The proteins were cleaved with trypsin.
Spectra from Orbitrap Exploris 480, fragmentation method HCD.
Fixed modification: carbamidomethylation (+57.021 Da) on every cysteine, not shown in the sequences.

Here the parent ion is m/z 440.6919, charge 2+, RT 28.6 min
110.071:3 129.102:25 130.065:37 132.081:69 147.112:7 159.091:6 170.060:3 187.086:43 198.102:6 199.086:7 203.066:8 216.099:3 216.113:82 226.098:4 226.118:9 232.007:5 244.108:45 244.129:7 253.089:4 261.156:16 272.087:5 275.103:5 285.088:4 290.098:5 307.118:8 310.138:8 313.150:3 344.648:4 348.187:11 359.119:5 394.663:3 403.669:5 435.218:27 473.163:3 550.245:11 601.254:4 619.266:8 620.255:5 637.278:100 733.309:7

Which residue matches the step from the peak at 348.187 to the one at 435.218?
Peak-to-peak difference 87.031; matches serine (S), residue mass 87.032.

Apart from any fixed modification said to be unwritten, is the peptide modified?
No reportable modification.

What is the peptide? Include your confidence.
GWSDSSNK
Estimated confidence: 99%

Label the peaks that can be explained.
| m/z | ion |
|---|---|
| 637.28 | y6 |
| 216.11 | a2 |
| 244.11 | b2 |
| 435.22 | y4 |
| 129.10 | y1-H2O |
| 261.16 | y2 |
| 348.19 | y3 |
| 550.25 | y5 |
| 619.27 | y6-H2O |
| 310.14 | y6-H2O++ |
| 203.07 | int. SD |
| 244.13 | y2-NH3 |
| 147.11 | y1 |
| 159.09 | W immonium |
| 290.10 | int. SDS |
| 403.67 | y7-NH3++ |
| 272.09 | int. SDS-H2O |
| 620.26 | y6-NH3 |
| 226.10 | b2-H2O |

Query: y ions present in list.
y1, y2, y3, y4, y5 and y6.

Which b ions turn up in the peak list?
b2.

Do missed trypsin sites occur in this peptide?
Count: 0.